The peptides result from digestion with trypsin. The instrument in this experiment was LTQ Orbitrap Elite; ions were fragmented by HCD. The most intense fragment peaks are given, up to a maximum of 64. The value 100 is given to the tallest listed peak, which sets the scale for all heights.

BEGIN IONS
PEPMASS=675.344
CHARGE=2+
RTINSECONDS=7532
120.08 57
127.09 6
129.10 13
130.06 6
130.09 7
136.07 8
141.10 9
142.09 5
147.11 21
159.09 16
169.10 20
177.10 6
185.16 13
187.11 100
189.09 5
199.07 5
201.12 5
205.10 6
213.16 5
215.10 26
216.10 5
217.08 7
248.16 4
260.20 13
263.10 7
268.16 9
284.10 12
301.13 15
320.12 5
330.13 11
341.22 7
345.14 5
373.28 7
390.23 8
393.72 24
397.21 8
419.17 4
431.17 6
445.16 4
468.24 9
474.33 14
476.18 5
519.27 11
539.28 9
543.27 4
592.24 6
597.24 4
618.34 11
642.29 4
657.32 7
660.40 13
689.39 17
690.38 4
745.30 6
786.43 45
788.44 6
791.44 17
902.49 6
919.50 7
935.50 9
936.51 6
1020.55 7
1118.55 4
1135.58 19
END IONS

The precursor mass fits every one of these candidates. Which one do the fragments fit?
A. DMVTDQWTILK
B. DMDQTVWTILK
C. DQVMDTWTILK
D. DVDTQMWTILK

D fits best. Matched b and y fragment ions: 5 for A, 5 for B, 5 for C and 12 for D.

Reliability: 99%
Fragment assignments: a2 (187.11), b2 (215.10), y1 (147.11), y9 (1135.58), y6 (791.44), immonium W (159.09), y4 (474.33), y5 (660.40), y2 (260.20), y1-H2O (129.10), b3 (330.13), y7 (919.50), y3 (373.28), y8 (1020.55), y1-NH3 (130.09), b4 (431.17), int(DTQM) (476.18), int(DTQ) (345.14), int(MWT) (419.17), y9-NH3 (1118.55)